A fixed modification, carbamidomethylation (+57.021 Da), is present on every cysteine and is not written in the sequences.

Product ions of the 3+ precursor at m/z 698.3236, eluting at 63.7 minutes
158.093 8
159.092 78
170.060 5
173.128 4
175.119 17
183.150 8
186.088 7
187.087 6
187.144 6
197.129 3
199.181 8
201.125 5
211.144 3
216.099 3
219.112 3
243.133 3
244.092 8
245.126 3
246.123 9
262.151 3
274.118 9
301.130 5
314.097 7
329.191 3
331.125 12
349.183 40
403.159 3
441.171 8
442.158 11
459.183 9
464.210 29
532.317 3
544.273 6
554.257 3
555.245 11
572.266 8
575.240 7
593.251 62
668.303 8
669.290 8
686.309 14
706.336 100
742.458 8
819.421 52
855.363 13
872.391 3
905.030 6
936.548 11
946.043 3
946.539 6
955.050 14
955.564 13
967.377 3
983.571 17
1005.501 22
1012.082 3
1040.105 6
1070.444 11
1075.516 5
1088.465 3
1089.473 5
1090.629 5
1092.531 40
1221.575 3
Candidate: QSDQINWESWLLEDSSR (confident)
PTMs: none
Calculated monoisotopic mass: 2091.9498 Da
Protein: Nuclear pore complex protein Nup214 (NUP214, P35658)
Protein positions: 332-348
Species: Homo sapiens
Observed mass: 2091.949 Da
Peak annotations: y6 at 706.336; immonium W at 159.092; y5 at 593.251; y7 at 819.421; y9 at 1092.531; y3 at 349.183; y4 at 464.210; y8 at 1005.501; y1 at 175.119; b6 at 686.309; b7-NH3 at 855.363; b3 at 331.125; b9-H2O at 1070.444; b5-NH3 at 555.245; b4-NH3 at 442.158; b4 at 459.183; int SW-CO at 246.123; int SW at 274.118; b6-NH3 at 669.290; b6-H2O at 668.303; b5 at 572.266; b4-H2O at 441.171; y1-NH3 at 158.093; int DQ at 244.092; b3-NH3 at 314.097; y5-H2O at 575.240; a5 at 544.273; int NW at 301.130; b9 at 1088.465; y10 at 1221.575; b7 at 872.391; b5-H2O at 554.257; int WES at 403.159; y2 at 262.151; y2-NH3 at 245.126; int LE at 243.133; b2 at 216.099

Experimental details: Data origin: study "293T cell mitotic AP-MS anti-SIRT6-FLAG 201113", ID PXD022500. Organism: Homo sapiens. Recorded for this sample: strain: HEK293T; material: cells; treatment: paclitaxel (mitotic arrest); time: mitosis; medium: DMEM with 10% fetal bovine serum; extract: anti-FLAG immunoprecipitation, in-gel digest. Peptides were produced with trypsin as the protease. Instrument used: Q Exactive HF. Fragmentation used: HCD.